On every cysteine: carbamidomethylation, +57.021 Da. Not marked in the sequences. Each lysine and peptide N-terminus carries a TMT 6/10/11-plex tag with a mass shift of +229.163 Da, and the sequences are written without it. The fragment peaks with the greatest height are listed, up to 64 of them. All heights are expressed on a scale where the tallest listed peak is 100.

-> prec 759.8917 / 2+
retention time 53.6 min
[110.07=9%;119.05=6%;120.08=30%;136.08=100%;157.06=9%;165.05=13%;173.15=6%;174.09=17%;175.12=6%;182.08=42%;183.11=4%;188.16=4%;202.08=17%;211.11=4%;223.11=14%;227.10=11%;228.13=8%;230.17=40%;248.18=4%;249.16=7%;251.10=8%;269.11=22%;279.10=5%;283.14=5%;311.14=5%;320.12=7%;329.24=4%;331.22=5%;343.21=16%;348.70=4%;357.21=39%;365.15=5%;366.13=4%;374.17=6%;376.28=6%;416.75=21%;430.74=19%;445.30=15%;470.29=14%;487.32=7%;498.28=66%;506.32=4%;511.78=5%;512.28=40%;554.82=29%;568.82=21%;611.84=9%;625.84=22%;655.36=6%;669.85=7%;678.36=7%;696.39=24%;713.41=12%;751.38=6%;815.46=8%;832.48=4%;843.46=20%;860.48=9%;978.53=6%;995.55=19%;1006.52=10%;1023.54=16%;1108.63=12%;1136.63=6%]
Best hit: TRPEFYLNSY
Assignment confidence: secure
PTMs: only the fixed ones
Theoretical neutral mass: 1517.7717 Da
Error: -1.9 ppm
Explained intensity: 63%
Protein match: Collagen alpha-3(VI) chain (COL6A3, P12111)
Position in protein: 1076-1085
Protein's organism: Homo sapiens
Fragment matches:
[110.07=9% ?;119.05=6% ?;120.08=30% imm(F);136.08=100% imm(Y);157.06=9% ?;165.05=13% ?;173.15=6% ?;174.09=17% int(NS-CO);175.12=6% ?;182.08=42% y1;183.11=4% ?;188.16=4% ?;202.08=17% int(NS);211.11=4% ?;223.11=14% ?;227.10=11% int(PE);228.13=8% int(LN);230.17=40% intact tag;248.18=4% ?;249.16=7% ?;251.10=8% y2-H2O;269.11=22% y2;279.10=5% ?;283.14=5% int(FY-CO);311.14=5% int(FY);320.12=7% ?;329.24=4% ?;331.22=5% b1;343.21=16% ?;348.70=4% ?;357.21=39% ?;365.15=5% y3-H2O;366.13=4% y3-NH3;374.17=6% int(PEF);376.28=6% ?;416.75=21% ?;430.74=19% b5(2+);445.30=15% ?;470.29=14% b2-NH3;487.32=7% b2;498.28=66% ?;506.32=4% ?;511.78=5% ?;512.28=40% b6(2+);554.82=29% ?;568.82=21% b7(2+);611.84=9% ?;625.84=22% b8(2+);655.36=6% ?;669.85=7% ?;678.36=7% ?;696.39=24% b4-NH3;713.41=12% b4;751.38=6% precursor-NH3(2+);815.46=8% ?;832.48=4% a5;843.46=20% b5-NH3;860.48=9% b5;978.53=6% ?;995.55=19% a6;1006.52=10% b6-NH3;1023.54=16% b6;1108.63=12% a7;1136.63=6% b7]

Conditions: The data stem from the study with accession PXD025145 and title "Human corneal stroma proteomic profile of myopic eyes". The sample was obtained from Homo sapiens. Recorded for this sample: run type: fraction series; material: corneal stroma tissue (surgical lenticule); clinical group: myopia; tmt channels: low myopia (3 pools) and high myopia (3 pools); fraction: fraction 8. For digestion, trypsin was used. Which instrument and fragmentation? Q Exactive and HCD.